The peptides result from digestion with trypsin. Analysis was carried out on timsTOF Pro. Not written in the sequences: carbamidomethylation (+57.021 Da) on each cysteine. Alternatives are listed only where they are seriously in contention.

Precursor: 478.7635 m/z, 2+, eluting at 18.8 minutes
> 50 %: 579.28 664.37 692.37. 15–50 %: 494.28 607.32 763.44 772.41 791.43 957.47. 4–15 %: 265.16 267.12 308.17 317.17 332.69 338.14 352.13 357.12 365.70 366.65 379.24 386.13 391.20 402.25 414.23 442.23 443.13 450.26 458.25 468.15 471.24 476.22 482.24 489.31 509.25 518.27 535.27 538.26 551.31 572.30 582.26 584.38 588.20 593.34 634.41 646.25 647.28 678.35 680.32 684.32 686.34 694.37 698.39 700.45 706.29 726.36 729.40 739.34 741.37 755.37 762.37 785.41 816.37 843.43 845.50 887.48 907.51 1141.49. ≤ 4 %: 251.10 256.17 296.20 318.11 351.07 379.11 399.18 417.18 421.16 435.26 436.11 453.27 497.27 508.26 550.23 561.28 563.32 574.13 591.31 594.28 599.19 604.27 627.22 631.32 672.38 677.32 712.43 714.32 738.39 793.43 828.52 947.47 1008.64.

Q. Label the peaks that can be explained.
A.
mz,ion
435.26,y4
772.41,y7 +AEH
256.17,b3 +ALA
579.28,b6 +EHG
692.37,b7 +I
791.43,b8 +V
561.28,b6-H2O
664.37,a7
763.44,a8
338.14,int AEH

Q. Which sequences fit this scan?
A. ALAEHGIVF
Conf.: fairly confident
Could also be: n/a